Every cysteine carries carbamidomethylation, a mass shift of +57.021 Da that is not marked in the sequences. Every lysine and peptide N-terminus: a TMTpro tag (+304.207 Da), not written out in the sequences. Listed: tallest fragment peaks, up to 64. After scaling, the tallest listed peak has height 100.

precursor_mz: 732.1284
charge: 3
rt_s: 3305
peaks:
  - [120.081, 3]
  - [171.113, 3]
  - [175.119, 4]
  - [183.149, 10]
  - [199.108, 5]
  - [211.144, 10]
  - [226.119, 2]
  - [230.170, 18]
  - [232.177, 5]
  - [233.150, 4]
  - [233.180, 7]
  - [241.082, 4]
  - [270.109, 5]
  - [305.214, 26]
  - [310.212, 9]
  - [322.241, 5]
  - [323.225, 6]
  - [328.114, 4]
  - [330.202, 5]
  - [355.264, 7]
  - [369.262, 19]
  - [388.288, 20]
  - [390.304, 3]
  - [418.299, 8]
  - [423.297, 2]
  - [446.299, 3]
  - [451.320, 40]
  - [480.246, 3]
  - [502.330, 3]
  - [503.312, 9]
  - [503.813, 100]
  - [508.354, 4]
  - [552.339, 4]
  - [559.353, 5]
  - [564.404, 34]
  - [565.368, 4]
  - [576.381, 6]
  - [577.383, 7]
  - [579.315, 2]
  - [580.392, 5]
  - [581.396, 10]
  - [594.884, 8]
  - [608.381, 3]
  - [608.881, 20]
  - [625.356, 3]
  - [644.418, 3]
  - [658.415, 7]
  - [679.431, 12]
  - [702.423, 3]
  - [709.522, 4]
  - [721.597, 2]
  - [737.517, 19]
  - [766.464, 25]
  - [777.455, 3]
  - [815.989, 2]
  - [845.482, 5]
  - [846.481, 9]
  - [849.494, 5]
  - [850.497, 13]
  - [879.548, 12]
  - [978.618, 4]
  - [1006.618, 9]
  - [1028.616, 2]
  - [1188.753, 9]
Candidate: KPGDPLVISDIK, 99%
Mods: only the fixed ones | Elemental formula: C82[13C]21H175N17[15N]6O27 | Calculated monoisotopic mass: 2193.3554 Da | Matched intensity: 66% | Cleavages seen: 10 of 11 | From protein: Glutamate receptor-interacting protein 1 (Grip1, P97879) | Taxon: Rattus norvegicus | Measured neutral mass: 2193.363 Da | Stretches of unproven order: P2-G3
Fragment ions:
503.813	b4++
451.320	y1+
564.404	y2+
305.214	whole tag
766.464	y4+
608.881	b6++
737.517	b1+
369.262	b1++
879.548	y5+
679.431	y3+
211.144	internal PL
183.149	internal PL-CO
1006.618	b4+
310.212	internal PLV
1188.753	y8+
594.884	y8++
658.415	b7++
270.109	internal PGD
709.522	a1+
978.618	y6+
552.339	b5++
625.356	internal PLVISD
480.246	internal PGDPL
446.299	b3++
579.315	internal PGDPLV
423.297	internal PLVI
815.989	b10++

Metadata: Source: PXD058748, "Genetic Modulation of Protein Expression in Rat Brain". The sample was prepared from Rattus norvegicus. Recorded for this sample: material: whole brain. Proteolytic enzyme: trypsin. The peptide ions were fragmented by HCD; the mass spectrometer was Orbitrap Fusion.